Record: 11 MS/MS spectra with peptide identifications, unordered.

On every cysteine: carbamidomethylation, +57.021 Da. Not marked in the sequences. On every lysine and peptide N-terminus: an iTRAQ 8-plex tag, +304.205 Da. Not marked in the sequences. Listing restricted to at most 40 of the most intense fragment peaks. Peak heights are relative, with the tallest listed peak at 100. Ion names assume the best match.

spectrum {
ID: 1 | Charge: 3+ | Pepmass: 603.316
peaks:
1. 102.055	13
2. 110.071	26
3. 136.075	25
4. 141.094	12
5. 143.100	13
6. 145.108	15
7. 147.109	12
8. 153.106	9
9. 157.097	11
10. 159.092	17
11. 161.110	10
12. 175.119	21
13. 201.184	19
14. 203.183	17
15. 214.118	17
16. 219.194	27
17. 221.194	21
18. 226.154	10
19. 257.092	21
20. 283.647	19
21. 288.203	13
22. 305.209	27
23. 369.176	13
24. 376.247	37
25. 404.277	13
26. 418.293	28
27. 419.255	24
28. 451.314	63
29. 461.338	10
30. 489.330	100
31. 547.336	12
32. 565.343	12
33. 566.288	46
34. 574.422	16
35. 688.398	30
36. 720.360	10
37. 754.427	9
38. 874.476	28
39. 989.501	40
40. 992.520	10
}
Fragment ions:
102.06: immonium E
159.09: immonium W
175.12: y1
369.18: internal PGVD
419.26: b2
566.29: b3
688.40: y6
720.36: b5
874.48: y7
989.50: y8
Putative IDs:
- GGM[Oxidation]PGVDWGTLLER [0.99]
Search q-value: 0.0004

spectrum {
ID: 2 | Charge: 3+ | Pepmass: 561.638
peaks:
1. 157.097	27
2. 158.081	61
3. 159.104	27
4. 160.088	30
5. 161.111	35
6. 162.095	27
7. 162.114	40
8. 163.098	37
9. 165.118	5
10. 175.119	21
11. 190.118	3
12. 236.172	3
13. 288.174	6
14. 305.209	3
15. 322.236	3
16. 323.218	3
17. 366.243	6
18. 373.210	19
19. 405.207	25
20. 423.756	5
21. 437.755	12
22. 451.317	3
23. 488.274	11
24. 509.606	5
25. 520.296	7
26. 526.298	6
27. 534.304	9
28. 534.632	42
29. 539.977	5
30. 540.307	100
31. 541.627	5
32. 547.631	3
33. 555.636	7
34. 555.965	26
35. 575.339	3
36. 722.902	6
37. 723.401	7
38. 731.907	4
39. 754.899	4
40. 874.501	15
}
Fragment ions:
175.12: y1
288.17: y4++
373.21: y6-CH4SO++
405.21: y6++
437.76: b5++
540.31: precursor-CH4SO+++
555.64: precursor-H2O+++
555.97: precursor-NH3+++
575.34: y4
754.90: b10++
874.50: b5
Putative IDs:
- RQAVDM[Oxidation]SPFRR [0.90]
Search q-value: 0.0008

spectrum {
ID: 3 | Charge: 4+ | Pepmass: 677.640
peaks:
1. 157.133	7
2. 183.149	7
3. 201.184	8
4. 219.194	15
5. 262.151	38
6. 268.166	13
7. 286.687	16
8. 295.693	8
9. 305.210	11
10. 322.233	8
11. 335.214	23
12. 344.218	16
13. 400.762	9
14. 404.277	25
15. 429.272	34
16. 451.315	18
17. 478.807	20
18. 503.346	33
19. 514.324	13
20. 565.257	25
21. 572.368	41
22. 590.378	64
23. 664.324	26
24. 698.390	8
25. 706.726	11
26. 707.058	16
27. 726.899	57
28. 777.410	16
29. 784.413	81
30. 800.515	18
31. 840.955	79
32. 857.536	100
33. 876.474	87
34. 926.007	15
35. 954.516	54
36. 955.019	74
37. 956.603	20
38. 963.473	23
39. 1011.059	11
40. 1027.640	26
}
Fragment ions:
262.15: y2
268.17: internal PLG
305.21: tag ion
404.28: b1
503.35: b2
565.26: y5
572.37: b3-H2O
590.38: b3
664.32: y6
698.39: y10++
706.73: y18+++
707.06: y18+++ M+1
726.90: y11++
777.41: y7
784.41: y12++
800.52: b5
840.96: y13++
857.54: b6
876.47: y14++
926.01: y15++
954.52: y16++
955.02: y16++ M+1
956.60: b7
963.47: y9
1011.06: y17++
1027.64: b8
Putative IDs:
- VVSPLGVAIDGKGEIVTSDSR [0.99]
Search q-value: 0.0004

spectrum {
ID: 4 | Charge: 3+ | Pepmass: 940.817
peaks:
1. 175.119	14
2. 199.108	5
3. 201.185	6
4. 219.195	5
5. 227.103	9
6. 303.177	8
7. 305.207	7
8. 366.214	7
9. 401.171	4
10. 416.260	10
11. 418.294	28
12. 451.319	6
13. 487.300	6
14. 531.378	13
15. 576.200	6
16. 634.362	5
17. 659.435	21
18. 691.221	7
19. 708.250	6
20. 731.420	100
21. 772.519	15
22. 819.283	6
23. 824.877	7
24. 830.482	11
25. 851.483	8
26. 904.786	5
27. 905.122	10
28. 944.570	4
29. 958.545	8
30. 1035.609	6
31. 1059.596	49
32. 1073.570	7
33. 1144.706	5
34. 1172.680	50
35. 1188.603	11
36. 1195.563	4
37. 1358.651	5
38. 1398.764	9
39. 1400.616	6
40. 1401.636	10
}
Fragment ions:
175.12: y1
199.11: internal PE-CO
227.10: internal PE
303.18: y2
366.21: y6++
416.26: y3
418.29: b1
487.30: y4
531.38: b2
634.36: y5
659.44: b3
691.22: internal PESM[Oxidation]DD
731.42: y6
772.52: b4
824.88: y14++
830.48: y7
944.57: b6
958.55: y8
1059.60: b7
1073.57: y9
1172.68: b8
1188.60: y10
1398.76: b10
Putative IDs:
- LLQLGDDLPESM[Oxidation]DDQVPFALQR [0.99]
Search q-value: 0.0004

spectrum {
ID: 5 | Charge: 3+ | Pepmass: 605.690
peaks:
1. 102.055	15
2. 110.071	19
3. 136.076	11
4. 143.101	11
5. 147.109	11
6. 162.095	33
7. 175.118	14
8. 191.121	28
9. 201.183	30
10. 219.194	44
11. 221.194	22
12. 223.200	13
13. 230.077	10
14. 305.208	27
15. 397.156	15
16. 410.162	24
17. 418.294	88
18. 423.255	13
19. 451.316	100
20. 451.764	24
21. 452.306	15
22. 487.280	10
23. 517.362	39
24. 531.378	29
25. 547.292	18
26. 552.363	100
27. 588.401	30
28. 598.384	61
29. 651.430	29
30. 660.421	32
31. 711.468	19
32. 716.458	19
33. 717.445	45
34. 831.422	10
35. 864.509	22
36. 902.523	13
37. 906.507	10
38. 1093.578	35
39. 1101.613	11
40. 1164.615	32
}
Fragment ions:
102.06: immonium E
230.08: internal ND
418.29: b1
451.32: y1
531.38: b2
552.36: y2
651.43: y3
660.42: b3
717.45: b4
864.51: b5
1093.58: b7
1164.62: b8
Putative IDs:
- LLEGFNDAVTK [0.99]
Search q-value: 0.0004

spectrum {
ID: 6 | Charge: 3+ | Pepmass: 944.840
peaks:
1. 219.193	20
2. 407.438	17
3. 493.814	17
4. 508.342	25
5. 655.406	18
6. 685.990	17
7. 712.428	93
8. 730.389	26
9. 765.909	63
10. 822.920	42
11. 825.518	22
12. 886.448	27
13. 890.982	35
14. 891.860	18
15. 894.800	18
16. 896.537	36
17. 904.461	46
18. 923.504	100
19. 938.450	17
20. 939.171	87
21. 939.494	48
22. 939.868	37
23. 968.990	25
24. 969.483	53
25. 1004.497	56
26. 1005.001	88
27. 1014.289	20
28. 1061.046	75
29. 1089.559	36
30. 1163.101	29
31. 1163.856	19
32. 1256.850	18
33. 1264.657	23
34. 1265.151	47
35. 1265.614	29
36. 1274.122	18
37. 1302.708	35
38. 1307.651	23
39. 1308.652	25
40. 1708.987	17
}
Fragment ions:
508.34: y2
655.41: y3
712.43: y4
730.39: b10++
765.91: b11++
822.92: b12++
825.52: y5
896.54: y6
904.46: b13++
923.50: precursor-CH4SO+++
939.17: precursor-NH3+++
968.99: b14++
969.48: b14++ M+1
1004.50: b15++
1005.00: b15++ M+1
1061.05: b16++
1089.56: b17++
1163.10: b18++
1302.71: y9
Putative IDs:
- LSSIEVEHM[Oxidation]LANYEAIGFGK [0.90]
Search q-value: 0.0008

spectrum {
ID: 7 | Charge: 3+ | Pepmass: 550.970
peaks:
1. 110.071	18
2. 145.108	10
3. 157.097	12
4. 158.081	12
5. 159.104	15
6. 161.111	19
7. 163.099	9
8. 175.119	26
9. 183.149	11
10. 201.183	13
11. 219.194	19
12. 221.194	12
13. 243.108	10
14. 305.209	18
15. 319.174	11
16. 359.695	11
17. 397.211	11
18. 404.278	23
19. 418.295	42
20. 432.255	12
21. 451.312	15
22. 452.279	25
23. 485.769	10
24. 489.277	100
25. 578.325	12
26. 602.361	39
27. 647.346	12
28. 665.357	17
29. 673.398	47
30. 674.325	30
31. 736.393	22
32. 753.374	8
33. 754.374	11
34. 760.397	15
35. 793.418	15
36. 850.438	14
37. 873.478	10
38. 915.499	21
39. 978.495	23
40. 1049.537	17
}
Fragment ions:
175.12: y1
243.11: internal GGQ
319.17: y3
418.30: b1
432.26: y4
489.28: y5
578.33: b2
602.36: y6
647.35: b3-H2O
665.36: b3
673.40: y7
736.39: b4
793.42: b5
850.44: b6
915.50: y10
978.50: b7
1049.54: b8
Putative IDs:
- ICSAGGQAIGLSGR [0.99]
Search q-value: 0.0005

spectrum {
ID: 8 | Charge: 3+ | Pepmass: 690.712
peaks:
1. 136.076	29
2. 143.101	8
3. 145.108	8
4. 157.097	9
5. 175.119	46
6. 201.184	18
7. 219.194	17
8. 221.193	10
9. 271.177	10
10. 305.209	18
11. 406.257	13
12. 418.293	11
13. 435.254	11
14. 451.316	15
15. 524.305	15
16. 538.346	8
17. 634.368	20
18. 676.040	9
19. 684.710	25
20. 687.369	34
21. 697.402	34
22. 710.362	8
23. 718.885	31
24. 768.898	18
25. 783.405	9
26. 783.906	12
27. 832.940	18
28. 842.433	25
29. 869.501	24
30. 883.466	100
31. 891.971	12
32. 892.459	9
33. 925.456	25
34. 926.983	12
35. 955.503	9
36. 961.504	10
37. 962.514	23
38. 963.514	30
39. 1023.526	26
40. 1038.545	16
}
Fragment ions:
136.08: immonium Y
157.10: internal VG
175.12: y1
271.18: y2-NH3
406.26: b1
524.31: b7++
634.37: b3
684.71: precursor-H2O+++
687.37: b10++
697.40: y5
710.36: y12-NH3++
718.89: y12++
768.90: b11++
783.41: y13++
783.91: y13++ M+1
832.94: y14++
842.43: b12++
883.47: b13-NH3++
891.97: b13++
1023.53: y8
Putative IDs:
- TVEVGTRPNDYFVLR [0.99]
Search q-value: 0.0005

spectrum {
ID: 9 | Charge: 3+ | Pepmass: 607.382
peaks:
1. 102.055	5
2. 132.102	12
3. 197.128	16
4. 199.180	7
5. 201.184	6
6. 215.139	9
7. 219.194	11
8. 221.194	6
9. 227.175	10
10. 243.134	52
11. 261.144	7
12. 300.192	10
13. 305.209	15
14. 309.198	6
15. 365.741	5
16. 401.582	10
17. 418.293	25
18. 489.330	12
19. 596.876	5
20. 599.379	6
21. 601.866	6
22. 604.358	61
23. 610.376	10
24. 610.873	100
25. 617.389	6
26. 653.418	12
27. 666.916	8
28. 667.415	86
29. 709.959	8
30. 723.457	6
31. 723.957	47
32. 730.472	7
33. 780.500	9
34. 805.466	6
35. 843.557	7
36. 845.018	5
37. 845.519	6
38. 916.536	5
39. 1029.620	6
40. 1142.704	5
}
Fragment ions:
102.06: immonium E
132.10: y1
199.18: internal LL-CO
227.18: internal LL
243.13: y2-H2O
261.14: y2
305.21: tag ion
418.29: b1
489.33: b2
599.38: internal PSK-H2O
601.87: b6-H2O++
604.36: b3
610.87: b6++
617.39: internal PSK
667.42: b7++
723.96: b8++
730.47: internal PSKL
780.50: b9++
843.56: internal PSKLL
845.02: b10++
845.52: b10++ M+1
Putative IDs:
- IADPSKLLLEI [0.99]
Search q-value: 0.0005

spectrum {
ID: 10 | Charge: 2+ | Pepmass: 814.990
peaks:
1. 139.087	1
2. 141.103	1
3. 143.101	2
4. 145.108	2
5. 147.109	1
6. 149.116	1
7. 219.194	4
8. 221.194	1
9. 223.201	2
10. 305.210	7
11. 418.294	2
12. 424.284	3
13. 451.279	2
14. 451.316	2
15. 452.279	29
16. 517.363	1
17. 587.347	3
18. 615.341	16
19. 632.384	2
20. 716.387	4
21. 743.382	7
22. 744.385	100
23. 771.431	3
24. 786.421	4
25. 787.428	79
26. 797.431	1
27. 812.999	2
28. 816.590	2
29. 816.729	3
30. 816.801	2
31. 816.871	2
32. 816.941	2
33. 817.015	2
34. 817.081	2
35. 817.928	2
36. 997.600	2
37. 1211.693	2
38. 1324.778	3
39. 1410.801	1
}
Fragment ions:
305.21: tag ion
418.29: b1
451.32: y1
517.36: b2
632.38: b3
997.60: y7
1211.69: y9
Putative IDs:
- LVDGTAFGIK [0.90]
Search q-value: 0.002

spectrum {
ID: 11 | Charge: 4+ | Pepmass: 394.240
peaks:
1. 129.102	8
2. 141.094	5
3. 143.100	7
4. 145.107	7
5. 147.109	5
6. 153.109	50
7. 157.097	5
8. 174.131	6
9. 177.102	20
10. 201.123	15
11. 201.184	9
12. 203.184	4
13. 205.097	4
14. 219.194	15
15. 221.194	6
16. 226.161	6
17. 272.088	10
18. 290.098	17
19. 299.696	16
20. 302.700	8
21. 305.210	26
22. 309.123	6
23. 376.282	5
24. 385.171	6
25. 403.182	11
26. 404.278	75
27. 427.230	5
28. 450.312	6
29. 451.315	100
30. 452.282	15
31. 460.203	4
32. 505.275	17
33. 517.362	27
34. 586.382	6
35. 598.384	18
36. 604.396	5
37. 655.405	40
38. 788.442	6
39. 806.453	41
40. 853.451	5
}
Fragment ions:
177.10: internal GF-CO
201.12: internal LS
205.10: internal GF
226.16: y1++
272.09: internal SSD-H2O
290.10: internal SSD
299.70: y2++
305.21: tag ion
376.28: a1
403.18: internal LSSD
404.28: b1
451.32: y1
517.36: b2
586.38: b3-H2O
598.38: y2
604.40: b3
655.41: y3
788.44: b5-H2O
806.45: b5
Putative IDs:
- VLSSDIGFK [0.99]
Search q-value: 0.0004

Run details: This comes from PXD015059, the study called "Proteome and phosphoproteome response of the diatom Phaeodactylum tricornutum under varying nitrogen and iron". The sample is from Phaeodactylum tricornutum. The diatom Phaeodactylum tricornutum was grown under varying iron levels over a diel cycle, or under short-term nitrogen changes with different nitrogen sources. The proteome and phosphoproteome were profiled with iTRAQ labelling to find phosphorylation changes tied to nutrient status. Proteolysis: trypsin. These spectra were measured on LTQ Orbitrap Velos.